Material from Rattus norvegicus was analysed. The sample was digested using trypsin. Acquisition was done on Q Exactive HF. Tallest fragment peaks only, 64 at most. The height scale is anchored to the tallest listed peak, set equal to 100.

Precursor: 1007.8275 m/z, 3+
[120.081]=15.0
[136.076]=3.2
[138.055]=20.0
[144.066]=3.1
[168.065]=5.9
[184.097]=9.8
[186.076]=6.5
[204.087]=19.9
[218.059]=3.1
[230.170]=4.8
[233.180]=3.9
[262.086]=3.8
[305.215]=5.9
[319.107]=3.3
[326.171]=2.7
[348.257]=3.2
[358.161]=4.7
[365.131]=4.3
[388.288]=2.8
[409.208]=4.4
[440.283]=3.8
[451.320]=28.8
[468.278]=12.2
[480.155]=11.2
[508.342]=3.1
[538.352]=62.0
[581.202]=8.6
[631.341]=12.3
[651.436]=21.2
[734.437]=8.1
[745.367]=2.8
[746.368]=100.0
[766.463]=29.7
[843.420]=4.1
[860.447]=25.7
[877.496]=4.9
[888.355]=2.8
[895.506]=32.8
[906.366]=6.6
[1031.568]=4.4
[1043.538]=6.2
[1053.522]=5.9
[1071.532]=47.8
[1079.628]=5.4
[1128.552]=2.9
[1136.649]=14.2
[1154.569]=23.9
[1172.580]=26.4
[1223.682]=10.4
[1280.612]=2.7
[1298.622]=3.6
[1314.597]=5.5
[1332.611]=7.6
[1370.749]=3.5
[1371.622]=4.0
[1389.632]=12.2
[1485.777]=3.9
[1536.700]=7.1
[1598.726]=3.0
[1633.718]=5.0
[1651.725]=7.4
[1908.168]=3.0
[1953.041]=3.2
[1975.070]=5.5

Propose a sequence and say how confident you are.
1) [TMTpro]-YYDPK[Succinyl]TC[Carbamidomethyl]GFDFSGALEDISK[TMTpro] [probable]

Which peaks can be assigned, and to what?
451.320,y1
538.352,y2
651.436,y3
766.463,y4
895.506,y5
1079.628,y7
1136.649,y8
1223.682,y9
1370.749,y10
1485.777,y11
468.278,b1
631.341,b2
746.368,b3
843.420,b4
1071.532,b5
1172.580,b6
1332.611,b7
1389.632,b8
1536.700,b9
1651.725,b10
877.496,y5-H2O
1053.522,b5-H2O
1154.569,b6-H2O
1314.597,b7-H2O
1371.622,b8-H2O
1633.718,b10-H2O
440.283,a1
1043.538,a5
218.059,internal C[Carbamidomethyl]G
262.086,internal TC[Carbamidomethyl]
319.107,internal TC[Carbamidomethyl]G
326.171,internal PK[Succinyl]
358.161,internal LED
365.131,internal C[Carbamidomethyl]GF
480.155,internal C[Carbamidomethyl]GFD
120.081,imm F
136.076,imm Y
305.215,whole tag

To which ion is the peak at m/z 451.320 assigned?
m/z 451.320 is y1: the last residue (K), charge 1+.